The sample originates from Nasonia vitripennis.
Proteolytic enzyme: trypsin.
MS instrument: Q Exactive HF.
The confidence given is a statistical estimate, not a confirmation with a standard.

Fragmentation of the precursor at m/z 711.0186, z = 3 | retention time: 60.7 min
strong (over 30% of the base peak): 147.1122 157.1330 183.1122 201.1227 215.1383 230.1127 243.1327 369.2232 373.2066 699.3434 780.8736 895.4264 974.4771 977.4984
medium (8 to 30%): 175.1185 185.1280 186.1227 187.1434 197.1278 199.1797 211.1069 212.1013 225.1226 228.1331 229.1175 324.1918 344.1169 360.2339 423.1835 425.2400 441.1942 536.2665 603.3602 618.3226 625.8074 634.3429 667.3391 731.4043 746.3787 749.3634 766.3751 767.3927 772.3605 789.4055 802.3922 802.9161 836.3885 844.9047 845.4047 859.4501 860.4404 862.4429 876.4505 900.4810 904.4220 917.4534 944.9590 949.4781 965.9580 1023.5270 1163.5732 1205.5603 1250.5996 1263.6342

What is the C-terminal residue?
Lysine (K).

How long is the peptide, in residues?
A total of 18 residues.

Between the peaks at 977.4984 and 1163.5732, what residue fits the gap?
The gap equals 186.0748 and corresponds to tryptophan (W), which has a residue mass of 186.0793.

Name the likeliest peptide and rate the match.
ELVTQYFSWTGTDKDGRK
Est. probability: 0.99

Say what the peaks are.
147.1122 (y1); 215.1383 (a2); 225.1226 (b2-H2O); 243.1327 (b2); 324.1918 (b3-H2O); 360.2339 (y3); 425.2400 (b4-H2O); 603.3602 (y5); 625.8074 (y11++); 699.3434 (y12++); 772.3605 (y13-NH3++); 780.8736 (y13++); 836.3885 (y14-NH3++); 844.9047 (y14++); 845.4047 (y14++ isotope); 876.4505 (y8); 895.4264 (y15++); 944.9590 (y16++); 977.4984 (y9); 1163.5732 (y10); 1250.5996 (y11)